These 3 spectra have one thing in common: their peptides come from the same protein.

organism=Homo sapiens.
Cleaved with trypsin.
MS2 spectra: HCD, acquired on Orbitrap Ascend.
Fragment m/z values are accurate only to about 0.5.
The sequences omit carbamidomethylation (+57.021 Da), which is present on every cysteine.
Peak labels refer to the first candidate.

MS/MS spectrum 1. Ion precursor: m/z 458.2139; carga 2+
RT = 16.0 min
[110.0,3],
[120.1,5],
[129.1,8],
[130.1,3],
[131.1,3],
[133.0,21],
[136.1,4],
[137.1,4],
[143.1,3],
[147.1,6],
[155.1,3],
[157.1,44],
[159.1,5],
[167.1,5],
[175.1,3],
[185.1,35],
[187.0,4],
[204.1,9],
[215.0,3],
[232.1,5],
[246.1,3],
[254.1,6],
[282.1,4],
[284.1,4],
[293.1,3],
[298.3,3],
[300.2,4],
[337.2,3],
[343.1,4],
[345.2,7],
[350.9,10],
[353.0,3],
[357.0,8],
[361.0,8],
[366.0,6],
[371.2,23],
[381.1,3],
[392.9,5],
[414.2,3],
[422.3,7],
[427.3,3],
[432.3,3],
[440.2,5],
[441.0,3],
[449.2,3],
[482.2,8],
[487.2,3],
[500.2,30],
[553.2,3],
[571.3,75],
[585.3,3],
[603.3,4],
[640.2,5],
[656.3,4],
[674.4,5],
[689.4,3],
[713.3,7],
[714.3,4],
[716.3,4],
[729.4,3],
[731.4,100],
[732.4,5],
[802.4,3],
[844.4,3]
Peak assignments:
m/z 300.2: y2 +DR(+10.01)
m/z 371.2: y3 +A
m/z 500.2: y4 +E
m/z 571.3: y5 +A
m/z 731.4: y6 +C
m/z 844.4: y7 +L
m/z 345.2: b3 +ALC
m/z 282.1: y2-H2O
m/z 553.2: y5-H2O
m/z 157.1: a2
m/z 185.1: y1 or b2
m/z 732.4: y6 iso1
First choice: ALCAEADR(+10.01), probability 0.99

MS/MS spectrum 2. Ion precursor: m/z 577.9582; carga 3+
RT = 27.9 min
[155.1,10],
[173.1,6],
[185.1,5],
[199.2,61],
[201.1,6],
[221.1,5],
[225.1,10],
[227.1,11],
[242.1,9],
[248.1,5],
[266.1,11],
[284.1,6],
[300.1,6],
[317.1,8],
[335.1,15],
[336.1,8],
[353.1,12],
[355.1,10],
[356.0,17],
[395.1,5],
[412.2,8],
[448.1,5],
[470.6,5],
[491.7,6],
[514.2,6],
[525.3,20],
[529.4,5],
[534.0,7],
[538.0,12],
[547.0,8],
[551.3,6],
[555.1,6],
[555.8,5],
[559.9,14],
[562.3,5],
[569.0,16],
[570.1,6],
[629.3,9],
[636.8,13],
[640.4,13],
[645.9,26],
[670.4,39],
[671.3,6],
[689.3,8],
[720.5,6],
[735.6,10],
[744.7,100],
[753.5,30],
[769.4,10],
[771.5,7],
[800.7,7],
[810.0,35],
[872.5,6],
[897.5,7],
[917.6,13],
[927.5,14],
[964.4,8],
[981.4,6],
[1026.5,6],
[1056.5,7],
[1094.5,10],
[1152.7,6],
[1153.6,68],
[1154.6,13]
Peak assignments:
m/z 155.1: y1 +K(+8.01)
m/z 284.1: y2 +E
m/z 412.2: y3 +Q
m/z 525.3: y4 +L
m/z 640.4: y5 +D
m/z 769.4: y6 +E
m/z 927.5: y8 +SA
m/z 1056.5: y9 +E
m/z 1153.6: y10 +P
m/z 645.9: y11 2+ +H
m/z 689.3: y12 2+ +S
m/z 753.5: y13 2+ +Q
m/z 810.0: y14 2+ +I
m/z 227.1: b2 +LI
m/z 547.0: b10 2+
m/z 266.1: y2-H2O
m/z 636.8: y11-H2O 2+
m/z 562.3: b5-NH3
m/z 538.0: b10-H2O 2+
m/z 199.2: a2
m/z 551.3: a5
m/z 1154.6: y10 iso1
First choice: LIQSHPESAEDLQEK(+8.01), probability 0.99

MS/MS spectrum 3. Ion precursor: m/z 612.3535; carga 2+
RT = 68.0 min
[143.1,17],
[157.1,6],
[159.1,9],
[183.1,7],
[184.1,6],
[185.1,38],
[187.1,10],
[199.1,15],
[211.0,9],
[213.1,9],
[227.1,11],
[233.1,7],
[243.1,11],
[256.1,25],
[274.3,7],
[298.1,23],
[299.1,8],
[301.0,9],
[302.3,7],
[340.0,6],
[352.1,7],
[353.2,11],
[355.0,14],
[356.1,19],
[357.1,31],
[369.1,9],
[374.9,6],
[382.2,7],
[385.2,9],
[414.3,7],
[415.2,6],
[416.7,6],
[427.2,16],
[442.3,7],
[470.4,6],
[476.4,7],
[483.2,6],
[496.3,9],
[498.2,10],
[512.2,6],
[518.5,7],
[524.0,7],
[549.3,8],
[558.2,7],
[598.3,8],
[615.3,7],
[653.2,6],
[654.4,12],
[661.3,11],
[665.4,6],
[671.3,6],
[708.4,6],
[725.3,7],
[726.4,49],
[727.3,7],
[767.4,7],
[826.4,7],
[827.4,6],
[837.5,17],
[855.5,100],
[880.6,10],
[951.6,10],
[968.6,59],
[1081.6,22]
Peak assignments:
m/z 185.1: y1 +R(+10.01)
m/z 298.1: y2 +L
m/z 427.2: y3 +E
m/z 726.4: y5 +LW
m/z 855.5: y6 +E
m/z 968.6: y7 +L
m/z 1081.6: y8 +L
m/z 143.1: b2 +AA
m/z 256.1: b3 +L
m/z 369.1: b4 +L
m/z 498.2: b5 +E
m/z 708.4: y5-H2O
m/z 837.5: y6-H2O
m/z 470.4: a5
m/z 159.1: imm. W
m/z 727.3: y5 iso1
First choice: AALLELWELR(+10.01), probability 0.99

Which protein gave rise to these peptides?
Spectrin alpha chain, non-erythrocytic 1 (SPTAN1, Q13813).